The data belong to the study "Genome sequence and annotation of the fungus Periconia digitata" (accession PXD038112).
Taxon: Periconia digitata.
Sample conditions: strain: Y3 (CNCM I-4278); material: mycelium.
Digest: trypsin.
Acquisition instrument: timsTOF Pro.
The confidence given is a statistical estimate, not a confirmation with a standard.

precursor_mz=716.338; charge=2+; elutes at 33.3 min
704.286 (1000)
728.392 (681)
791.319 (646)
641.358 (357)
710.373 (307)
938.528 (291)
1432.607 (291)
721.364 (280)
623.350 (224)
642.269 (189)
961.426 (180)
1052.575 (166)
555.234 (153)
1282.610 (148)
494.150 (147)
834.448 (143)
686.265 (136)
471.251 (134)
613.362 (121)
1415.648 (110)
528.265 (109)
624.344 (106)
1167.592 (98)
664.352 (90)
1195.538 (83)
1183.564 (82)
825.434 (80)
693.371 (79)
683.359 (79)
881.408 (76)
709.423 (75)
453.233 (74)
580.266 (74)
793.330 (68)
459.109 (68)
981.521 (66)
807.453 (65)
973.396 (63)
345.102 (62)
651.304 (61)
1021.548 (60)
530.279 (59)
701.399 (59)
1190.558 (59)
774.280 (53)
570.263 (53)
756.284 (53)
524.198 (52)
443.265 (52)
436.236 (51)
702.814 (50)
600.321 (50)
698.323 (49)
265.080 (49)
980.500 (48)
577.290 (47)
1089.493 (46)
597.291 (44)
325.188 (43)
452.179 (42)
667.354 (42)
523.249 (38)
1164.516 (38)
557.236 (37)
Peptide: LGTAQGLSPLNDDM - 0.99
PTMs: none
Molecular formula: C59H98N16O23S
Explained intensity: 63%
Bond coverage: 10 of 13
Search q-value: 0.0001
Protein: ABC-type Fe3+ transport system (PDIGIT_LOCUS11482, A0A9W4UN46)
Protein positions: 368-381
Order not fixed by the main ion series: L1-A4
Matched peaks:
  265.080 y2
  494.150 y4
  704.286 y6
  791.319 y7
  961.426 y9
  1089.493 y10
  471.251 b5
  528.265 b6
  641.358 b7
  728.392 b8
  825.434 b9
  938.528 b10
  1052.575 b11
  1167.592 b12
  1282.610 b13
  686.265 y6-18
  774.280 y7-17
  325.188 b4-18
  623.350 b7-18
  624.344 b7-17
  710.373 b8-18
  613.362 a7
  345.102 internal NDD
  555.234 internal PLNDD